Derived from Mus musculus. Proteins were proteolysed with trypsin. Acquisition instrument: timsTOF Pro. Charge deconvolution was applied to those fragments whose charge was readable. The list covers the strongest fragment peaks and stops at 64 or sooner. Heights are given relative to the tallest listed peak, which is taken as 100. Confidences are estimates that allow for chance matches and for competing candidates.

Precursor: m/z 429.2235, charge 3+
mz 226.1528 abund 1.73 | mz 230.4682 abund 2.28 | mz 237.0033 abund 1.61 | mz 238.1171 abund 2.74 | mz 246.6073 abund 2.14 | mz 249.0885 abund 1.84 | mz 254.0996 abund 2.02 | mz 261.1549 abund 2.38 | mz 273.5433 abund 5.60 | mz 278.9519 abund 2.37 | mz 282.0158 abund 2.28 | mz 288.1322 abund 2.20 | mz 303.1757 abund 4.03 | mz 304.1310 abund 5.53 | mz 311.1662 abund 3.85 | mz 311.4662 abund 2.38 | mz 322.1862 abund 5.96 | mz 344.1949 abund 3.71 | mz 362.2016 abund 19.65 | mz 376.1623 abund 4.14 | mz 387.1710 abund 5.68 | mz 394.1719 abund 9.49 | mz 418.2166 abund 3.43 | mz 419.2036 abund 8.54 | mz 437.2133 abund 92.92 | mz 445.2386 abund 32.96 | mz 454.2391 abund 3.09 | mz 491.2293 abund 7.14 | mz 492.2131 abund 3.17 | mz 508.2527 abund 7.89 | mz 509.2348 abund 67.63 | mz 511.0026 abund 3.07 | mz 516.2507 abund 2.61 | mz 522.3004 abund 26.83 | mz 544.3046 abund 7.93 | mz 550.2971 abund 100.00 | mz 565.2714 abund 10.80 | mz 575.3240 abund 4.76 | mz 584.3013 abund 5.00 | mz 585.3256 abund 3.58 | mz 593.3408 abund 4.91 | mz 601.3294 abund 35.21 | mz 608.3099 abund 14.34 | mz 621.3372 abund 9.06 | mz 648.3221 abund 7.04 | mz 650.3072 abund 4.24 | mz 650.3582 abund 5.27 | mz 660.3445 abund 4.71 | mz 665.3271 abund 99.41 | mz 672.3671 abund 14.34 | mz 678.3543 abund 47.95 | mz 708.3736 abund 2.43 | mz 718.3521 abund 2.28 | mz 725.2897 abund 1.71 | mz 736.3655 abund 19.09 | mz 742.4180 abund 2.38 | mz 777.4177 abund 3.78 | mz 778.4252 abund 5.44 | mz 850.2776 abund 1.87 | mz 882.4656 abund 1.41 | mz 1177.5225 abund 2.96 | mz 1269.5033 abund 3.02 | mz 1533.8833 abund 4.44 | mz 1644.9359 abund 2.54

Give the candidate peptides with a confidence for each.
AHLDIAGVM[Oxidation]TNK (firm)

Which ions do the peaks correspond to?
261.1549  y2
362.2016  y3
509.2348  y4
608.3099  y5
665.3271  y6
736.3655  y7
322.1862  b3
437.2133  b4
550.2971  b5
621.3372  b6
311.1662  b6 2+
678.3543  b7
777.4177  b8
344.1949  y3-H2O
445.2386  y4-CH4SO
491.2293  y4-H2O
492.2131  y4-NH3
246.6073  y4-NH3 2+
544.3046  y5-CH4SO
601.3294  y6-CH4SO
672.3671  y7-CH4SO
718.3521  y7-H2O
419.2036  b4-H2O
660.3445  b7-H2O
522.3004  a5
593.3408  a6
650.3582  a7
249.0885  int M[Oxidation]T
304.1310  int GVM[Oxidation]

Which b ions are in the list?
b3, b4, b5, b6, b7 and b8.